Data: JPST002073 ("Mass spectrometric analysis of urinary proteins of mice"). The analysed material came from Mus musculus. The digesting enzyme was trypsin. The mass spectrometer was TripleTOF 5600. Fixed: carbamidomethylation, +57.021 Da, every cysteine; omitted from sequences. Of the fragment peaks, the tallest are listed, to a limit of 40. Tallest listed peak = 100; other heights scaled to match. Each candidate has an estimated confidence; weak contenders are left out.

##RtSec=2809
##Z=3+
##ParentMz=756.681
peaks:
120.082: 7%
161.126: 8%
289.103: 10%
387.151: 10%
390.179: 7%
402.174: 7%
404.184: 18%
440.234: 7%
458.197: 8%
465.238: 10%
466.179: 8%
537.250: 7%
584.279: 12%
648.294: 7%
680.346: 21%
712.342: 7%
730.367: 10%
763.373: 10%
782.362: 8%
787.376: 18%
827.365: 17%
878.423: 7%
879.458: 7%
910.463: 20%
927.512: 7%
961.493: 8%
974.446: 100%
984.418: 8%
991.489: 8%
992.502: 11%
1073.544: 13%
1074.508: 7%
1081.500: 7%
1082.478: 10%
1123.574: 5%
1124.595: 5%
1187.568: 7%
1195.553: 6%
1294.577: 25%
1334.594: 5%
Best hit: CQLQSLGFM[Oxidation]NVFM[Oxidation]YLNDR
ID confidence: 99%
Formula: C98H150N26O30S3
Matched intensity: 57%
Cleavages seen: 10 of 17
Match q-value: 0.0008
Protein match: Uromodulin (Umod, Q91X17)
Location: 348-365
Peaks accounted for:
- 120.082: imm(F)
- 402.174: b3+
- 404.184: y3+
- 466.179: int. GFM[Oxidation]N
- 537.250: y8++
- 680.346: y5+
- 712.342: b6-H2O+
- 730.367: b6+
- 763.373: y6-CH4SO+
- 787.376: b7+
- 827.365: y6+
- 974.446: y7+
- 1081.500: b9+
- 1187.568: y9+
- 1294.577: b11+
- 1334.594: y10+